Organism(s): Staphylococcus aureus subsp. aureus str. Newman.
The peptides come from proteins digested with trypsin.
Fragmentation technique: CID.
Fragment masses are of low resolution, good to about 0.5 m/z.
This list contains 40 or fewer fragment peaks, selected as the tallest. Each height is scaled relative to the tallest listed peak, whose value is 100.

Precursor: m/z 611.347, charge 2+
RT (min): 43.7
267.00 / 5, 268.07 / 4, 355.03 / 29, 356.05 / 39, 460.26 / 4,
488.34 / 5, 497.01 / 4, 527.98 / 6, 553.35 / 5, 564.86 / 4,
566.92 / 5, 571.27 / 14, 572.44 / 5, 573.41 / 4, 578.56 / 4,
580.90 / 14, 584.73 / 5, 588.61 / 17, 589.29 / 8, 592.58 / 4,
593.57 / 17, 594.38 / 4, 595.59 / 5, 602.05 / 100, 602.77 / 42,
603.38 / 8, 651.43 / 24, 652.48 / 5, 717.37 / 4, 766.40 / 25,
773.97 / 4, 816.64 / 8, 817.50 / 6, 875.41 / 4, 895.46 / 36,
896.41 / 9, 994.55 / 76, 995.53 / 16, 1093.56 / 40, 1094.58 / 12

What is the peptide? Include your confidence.
KVVEDYTVLR
Confidence: 0.99

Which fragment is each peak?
{"488.34": "y4", "553.35": "b5-H2O", "571.27": "b5", "572.44": "b5 M+1", "602.05": "precursor-H2O++", "651.43": "y5", "652.48": "y5 M+1", "717.37": "b6-NH3", "766.40": "y6", "895.46": "y7", "896.41": "y7 M+1", "994.55": "y8", "995.53": "y8 M+1", "1093.56": "y9", "1094.58": "y9 M+1"}

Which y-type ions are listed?
y4, y5, y6, y7, y8 and y9.

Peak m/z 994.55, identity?
The peak at m/z 994.55 is the ion y8, which here means the last 8 residues (VEDYTVLR), charge 1+.

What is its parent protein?
Type II pantothenate kinase (coaW, Q99SC8), residues 235 to 244.

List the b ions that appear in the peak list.
b5.